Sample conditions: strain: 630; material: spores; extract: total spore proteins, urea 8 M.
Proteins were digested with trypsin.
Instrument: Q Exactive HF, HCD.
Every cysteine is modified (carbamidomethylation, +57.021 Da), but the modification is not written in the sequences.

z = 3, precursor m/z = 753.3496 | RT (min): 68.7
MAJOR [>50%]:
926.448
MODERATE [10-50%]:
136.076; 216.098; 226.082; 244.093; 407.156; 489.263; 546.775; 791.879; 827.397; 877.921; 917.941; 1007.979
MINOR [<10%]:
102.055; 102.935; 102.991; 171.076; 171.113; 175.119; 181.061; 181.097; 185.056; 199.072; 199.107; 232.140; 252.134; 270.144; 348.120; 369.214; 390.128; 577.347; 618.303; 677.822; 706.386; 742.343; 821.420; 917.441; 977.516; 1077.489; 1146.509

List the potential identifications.
NEYPTAVEFDDRDEVFVGR [near certain, 99%]

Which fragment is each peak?
102.055,E immonium
136.076,Y immonium
171.113,internal AV
175.119,y1
181.097,internal PT-H2O
199.107,internal PT
216.098,a2
226.082,b2-H2O
232.140,y2
244.093,b2
252.134,internal PTA-H2O
270.144,internal PTA
369.214,internal PTAV
390.128,b3-NH3
407.156,b3
489.263,y8²⁺
546.775,y9²⁺
577.347,y5
677.822,y11²⁺
706.386,y6
742.343,y12²⁺
791.879,y13²⁺
821.420,y7
827.397,y14²⁺
877.921,y15²⁺
917.441,y16-H2O²⁺
917.941,y16-NH3²⁺
926.448,y16²⁺
977.516,y8
1007.979,y17²⁺

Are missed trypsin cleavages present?
Total missed: 1 (after R12).